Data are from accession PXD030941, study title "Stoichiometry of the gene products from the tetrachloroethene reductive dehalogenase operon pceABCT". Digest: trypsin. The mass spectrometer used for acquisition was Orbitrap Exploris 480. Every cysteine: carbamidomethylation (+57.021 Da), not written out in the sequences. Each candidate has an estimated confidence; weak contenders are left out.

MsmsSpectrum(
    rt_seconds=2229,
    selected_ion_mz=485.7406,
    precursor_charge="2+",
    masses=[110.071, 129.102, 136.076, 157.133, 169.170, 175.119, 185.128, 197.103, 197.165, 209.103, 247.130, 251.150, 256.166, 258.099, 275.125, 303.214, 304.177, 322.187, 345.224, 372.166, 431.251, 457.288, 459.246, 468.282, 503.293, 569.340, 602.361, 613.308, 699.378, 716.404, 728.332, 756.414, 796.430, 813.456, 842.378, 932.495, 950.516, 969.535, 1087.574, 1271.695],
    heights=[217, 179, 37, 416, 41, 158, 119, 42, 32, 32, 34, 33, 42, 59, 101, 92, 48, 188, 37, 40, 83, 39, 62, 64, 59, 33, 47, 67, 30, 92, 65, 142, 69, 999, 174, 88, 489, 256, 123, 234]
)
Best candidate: KNDYFQR
Confidence: high, 85%
Modifications: none | Theoretical neutral mass: 969.4668 Da | Mass error: -0.2 ppm | Bonds covered: 4 of 6 | Order taken from the database: Y4-Q6
Fragment annotation: immonium Y = 136.076; y1 = 175.119; y4 = 613.308; y5 = 728.332; y6 = 842.378